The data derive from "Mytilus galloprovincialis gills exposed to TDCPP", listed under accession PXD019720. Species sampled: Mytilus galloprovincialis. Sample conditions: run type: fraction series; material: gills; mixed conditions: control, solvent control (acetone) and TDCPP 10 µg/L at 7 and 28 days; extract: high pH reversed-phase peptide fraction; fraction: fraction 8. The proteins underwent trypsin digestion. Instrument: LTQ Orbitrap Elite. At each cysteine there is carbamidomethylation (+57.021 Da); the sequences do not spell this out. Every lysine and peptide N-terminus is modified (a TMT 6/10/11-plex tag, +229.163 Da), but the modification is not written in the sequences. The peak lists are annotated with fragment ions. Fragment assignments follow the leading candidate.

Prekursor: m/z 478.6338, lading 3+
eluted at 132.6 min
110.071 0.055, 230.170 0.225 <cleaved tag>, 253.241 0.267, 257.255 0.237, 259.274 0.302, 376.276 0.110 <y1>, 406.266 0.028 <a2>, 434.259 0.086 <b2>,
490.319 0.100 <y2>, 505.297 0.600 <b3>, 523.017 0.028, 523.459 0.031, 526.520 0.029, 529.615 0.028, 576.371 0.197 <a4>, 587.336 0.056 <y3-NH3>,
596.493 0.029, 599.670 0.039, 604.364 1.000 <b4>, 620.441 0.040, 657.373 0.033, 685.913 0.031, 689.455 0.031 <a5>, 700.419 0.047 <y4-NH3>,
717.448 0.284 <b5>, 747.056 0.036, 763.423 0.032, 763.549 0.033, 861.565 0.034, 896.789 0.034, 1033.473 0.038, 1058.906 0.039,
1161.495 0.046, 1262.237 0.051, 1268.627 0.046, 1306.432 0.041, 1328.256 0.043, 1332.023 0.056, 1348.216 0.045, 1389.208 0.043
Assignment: GFAVIINNK [very high, 99%]
Mods: only the fixed ones
Formula: C61[13C]8H114N14[15N]2O16
Precursor error: -0.8 ppm
Explained intensity: 61%
Taxon: Mytilus galloprovincialis
Residues the ladder does not order: G1-F2, I6-N7